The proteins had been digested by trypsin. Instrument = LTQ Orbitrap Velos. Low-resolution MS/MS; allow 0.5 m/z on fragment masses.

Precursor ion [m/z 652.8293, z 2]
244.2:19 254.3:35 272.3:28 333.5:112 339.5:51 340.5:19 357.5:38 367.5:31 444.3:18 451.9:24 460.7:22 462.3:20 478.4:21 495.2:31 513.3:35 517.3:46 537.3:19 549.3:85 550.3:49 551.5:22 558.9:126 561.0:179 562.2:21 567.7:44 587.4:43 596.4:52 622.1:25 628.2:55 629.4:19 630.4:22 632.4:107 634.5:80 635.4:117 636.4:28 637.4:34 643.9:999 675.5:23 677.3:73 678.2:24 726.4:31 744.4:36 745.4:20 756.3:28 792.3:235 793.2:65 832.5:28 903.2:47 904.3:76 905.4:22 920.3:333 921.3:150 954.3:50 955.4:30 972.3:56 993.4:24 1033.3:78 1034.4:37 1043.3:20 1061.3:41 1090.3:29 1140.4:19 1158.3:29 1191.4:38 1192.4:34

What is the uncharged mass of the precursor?
1303.644 Da, from (m/z − 1.00728) × 2.

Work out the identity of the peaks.
462.3 = y3 +EWK; 549.3 = y4 +S; 677.3 = y5 +Q; 792.3 = y6 +D; 920.3 = y7 +Q; 460.7 = y7(2+); 1033.3 = y8 +I; 517.3 = y8(2+); 567.7 = y9(2+) +T; 1191.4 = y10 +G; 513.3 = b5; 628.2 = b6 +D; 756.3 = b7 +Q; 972.3 = b9 +SE; 1158.3 = b10 +W; 903.2 = y7-NH3; 558.9 = y9-H2O(2+); 495.2 = b5-H2O; 954.3 = b9-H2O; 1140.4 = b10-H2O; 643.9 = precursor-H2O(2+); 629.4 = b6 13C; 678.2 = y5 13C; 793.2 = y6 13C; 921.3 = y7 13C; 1034.4 = y8 13C; 1192.4 = y10 13C

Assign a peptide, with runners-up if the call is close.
{"IGTIQDQSEWK": "confident"}

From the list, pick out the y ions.
y3, y4, y5, y6, y7, y8, y9 and y10.

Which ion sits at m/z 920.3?
m/z 920.3: y7, the last 7 residues (QDQSEWK), charge 1+.

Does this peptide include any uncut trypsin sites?
The peptide contains none.

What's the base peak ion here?
What appears at m/z 643.9 is precursor-H2O(2+), namely the whole peptide after loss of water.